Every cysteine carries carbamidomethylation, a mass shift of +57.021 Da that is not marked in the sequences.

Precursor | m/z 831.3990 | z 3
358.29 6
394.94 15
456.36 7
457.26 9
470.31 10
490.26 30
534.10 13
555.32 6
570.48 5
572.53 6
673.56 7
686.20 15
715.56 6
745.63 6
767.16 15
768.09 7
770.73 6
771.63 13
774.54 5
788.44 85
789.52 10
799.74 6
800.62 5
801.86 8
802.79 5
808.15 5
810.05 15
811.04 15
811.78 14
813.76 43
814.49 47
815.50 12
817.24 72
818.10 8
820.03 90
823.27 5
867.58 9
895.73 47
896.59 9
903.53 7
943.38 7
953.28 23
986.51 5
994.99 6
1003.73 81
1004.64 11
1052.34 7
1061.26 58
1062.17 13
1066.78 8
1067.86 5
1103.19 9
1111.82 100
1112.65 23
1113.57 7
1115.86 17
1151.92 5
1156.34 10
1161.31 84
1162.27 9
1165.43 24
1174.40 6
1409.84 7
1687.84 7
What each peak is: {"394.94": "y7 2+", "470.31": "b4-NH3", "534.10": "y9 2+", "555.32": "y5-NH3", "572.53": "y5", "686.20": "b6-NH3", "767.16": "y13 2+", "774.54": "y21 3+", "788.44": "y7", "789.52": "y7 13C", "895.73": "y16 2+", "903.53": "y8", "943.38": "b9-NH3", "953.28": "y17 2+", "1003.73": "y18 2+", "1061.26": "y19 2+", "1066.78": "y9", "1067.86": "y9 13C", "1111.82": "y20 2+", "1161.31": "y21 2+"}
Suggested sequence: [Carbamyl]-KVTDTDGTVTSYDYDSEGRLVK
Confidence in the match: possible
Alternative assignments: K[Carbamyl]VTDTDGTVTSYDYDSEGRLVK [unlikely]
The fragments leave the site open.
Protein match: tRNA nuclease WapA (wapA, Q07833)
Protein's organism: Bacillus subtilis
Measured neutral mass: 2491.175 Da

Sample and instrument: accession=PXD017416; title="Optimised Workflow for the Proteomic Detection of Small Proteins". This sample is of Bacillus subtilis subsp. subtilis str. 168 origin. The peptides come from proteins digested with trypsin. Fragmentation type: CID. Fragment m/z values are accurate only to about 0.5.